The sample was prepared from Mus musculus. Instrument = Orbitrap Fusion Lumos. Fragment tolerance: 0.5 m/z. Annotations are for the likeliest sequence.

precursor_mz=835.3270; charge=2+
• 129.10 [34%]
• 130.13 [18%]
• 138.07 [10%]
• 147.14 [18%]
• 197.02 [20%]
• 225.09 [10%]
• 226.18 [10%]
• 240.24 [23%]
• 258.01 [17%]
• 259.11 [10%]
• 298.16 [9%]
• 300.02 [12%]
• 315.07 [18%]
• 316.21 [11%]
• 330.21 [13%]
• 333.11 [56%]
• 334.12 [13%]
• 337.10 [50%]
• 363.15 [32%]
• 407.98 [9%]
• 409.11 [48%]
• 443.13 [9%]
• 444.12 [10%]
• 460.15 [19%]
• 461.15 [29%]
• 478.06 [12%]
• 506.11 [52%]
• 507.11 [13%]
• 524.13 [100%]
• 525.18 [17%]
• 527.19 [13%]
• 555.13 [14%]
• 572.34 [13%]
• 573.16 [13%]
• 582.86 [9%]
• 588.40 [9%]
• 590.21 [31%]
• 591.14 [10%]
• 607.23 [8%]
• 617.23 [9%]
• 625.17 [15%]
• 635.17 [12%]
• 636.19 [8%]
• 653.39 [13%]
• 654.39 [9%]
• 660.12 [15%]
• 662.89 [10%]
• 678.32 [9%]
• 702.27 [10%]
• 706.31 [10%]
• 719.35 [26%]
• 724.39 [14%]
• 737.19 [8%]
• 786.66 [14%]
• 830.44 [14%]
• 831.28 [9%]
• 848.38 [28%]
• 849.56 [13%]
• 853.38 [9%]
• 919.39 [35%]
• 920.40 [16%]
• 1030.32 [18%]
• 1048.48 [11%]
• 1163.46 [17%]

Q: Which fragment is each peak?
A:
- 129.10: y1-H2O
- 147.14: y1
- 197.02: a2
- 225.09: b2
- 333.11: y3
- 409.11: b4-H3PO4
- 460.15: y8^2
- 461.15: y4
- 507.11: b4
- 524.13: b5-H3PO4
- 525.18: b5-H3PO4 M+1
- 590.21: y5
- 591.14: y5 M+1
- 702.27: y6-NH3
- 719.35: y6
- 848.38: y7
- 849.56: y7 M+1
- 919.39: y8
- 920.40: y8 M+1
- 1048.48: y9
- 1163.46: y10

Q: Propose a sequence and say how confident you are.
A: [Dehydrated]-EIS[Phospho]DDEAEEEKGEK, probability 0.99